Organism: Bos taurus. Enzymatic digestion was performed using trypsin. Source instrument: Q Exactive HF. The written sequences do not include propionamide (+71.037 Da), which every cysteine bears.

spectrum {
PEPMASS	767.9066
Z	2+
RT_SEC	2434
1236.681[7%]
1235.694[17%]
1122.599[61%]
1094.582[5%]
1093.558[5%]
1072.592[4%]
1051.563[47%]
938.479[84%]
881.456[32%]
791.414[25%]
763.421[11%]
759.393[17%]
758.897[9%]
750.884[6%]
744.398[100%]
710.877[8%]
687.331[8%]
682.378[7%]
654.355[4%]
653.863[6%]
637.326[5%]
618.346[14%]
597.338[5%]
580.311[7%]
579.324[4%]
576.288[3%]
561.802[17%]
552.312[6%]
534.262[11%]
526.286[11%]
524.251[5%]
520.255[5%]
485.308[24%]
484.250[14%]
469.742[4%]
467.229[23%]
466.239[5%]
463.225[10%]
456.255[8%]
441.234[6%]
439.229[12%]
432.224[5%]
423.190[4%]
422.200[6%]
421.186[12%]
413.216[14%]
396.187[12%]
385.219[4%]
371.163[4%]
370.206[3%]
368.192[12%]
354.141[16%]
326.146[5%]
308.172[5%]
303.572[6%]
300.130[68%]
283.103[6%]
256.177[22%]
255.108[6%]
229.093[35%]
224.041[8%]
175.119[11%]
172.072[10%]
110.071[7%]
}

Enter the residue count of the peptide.
17 amino acid residues.

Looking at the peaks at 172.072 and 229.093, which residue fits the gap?
The difference is 57.021, which corresponds to glycine (G), residue mass 57.021.

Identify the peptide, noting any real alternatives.
1. NGGAIALGHPLAGSGSR (confident)

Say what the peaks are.
- imm H, 110.071
- b2+, 172.072
- y1+, 175.119
- b3+, 229.093
- b4-NH3+, 283.103
- b4+, 300.130
- LGH internal, 308.172
- a5+, 385.219
- b5-NH3+, 396.187
- b5+, 413.216
- y9-H2O++, 432.224
- y9++, 441.234
- a6+, 456.255
- y5+, 463.225
- b6-H2O+, 466.239
- b6-NH3+, 467.229
- y10++, 469.742
- b6+, 484.250
- y11++, 526.286
- y6+, 534.262
- y12++, 561.802
- b7-H2O+, 579.324
- b7-NH3+, 580.311
- b7+, 597.338
- y13++, 618.346
- y14++, 653.863
- b8+, 654.355
- y15++, 682.378
- y8+, 744.398
- parent-H2O++, 758.897
- parent-NH3++, 759.393
- a9+, 763.421
- b9+, 791.414
- y9+, 881.456
- y10+, 938.479
- y11+, 1051.563
- b12+, 1072.592
- y12+, 1122.599
- y13+, 1235.694

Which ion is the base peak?
The ion observed at m/z 744.398 is y8+. It represents the last 8 residues (PLAGSGSR), charge 1+.

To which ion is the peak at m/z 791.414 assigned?
The identity of the m/z 791.414 peak is b9+: the first 9 residues (NGGAIALGH), charge 1+.